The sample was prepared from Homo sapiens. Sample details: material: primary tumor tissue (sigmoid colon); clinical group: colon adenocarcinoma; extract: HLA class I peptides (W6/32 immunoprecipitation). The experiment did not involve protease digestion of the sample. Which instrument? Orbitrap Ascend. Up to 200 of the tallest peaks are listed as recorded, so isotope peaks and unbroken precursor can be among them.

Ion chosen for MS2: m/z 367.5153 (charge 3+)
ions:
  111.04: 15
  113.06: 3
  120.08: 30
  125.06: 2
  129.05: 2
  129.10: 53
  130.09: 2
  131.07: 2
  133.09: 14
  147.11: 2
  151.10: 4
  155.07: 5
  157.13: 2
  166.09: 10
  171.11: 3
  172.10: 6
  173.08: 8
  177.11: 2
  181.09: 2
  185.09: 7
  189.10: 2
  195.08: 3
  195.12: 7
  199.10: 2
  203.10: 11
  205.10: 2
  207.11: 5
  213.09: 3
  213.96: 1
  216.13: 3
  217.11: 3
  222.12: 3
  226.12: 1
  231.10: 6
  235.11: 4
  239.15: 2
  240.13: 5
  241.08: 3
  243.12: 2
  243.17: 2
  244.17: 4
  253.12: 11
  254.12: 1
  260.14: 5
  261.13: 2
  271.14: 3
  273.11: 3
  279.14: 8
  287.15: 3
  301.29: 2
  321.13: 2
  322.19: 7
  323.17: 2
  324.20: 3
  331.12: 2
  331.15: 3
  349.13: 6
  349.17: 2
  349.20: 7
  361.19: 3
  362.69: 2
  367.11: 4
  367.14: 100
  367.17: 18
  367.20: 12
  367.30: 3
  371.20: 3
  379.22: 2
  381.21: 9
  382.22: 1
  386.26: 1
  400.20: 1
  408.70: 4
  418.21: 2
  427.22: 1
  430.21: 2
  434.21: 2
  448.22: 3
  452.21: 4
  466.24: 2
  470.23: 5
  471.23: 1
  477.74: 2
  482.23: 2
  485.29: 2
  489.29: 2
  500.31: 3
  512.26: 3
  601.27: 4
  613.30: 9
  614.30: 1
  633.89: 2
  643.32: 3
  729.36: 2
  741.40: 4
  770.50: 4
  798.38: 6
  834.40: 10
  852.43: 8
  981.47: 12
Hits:
1. TEEKTMKSF, confident
Modified residues: none
Calculated monoisotopic mass: 1099.5220 Da
Precursor mass error: +1.9 ppm
Backbone bonds with an ion: 7 of 8
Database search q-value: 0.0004
Source protein: Proline-rich protein PRCC (PRCC, Q92733)
Precursor neutral mass: 1099.524 Da
Peak labels: 120.08 (imm(F)) | 166.09 (y1) | 203.10 (a2) | 213.09 (b2-H2O) | 231.10 (b2) | 235.11 (y2-H2O) | 253.12 (y2) | 254.12 (y2 13C) | 361.19 (internal KTM) | 362.69 (y6-NH3++) | 371.20 (y6++) | 381.21 (y3) | 382.22 (y3 13C) | 448.22 (internal TMKS) | 470.23 (b4-H2O) | 471.23 (b4-H2O 13C) | 489.29 (internal KTMK) | 512.26 (y4) | 613.30 (y5) | 614.30 (y5 13C) | 741.40 (y6) | 852.43 (y7-H2O) | 981.47 (y8-H2O)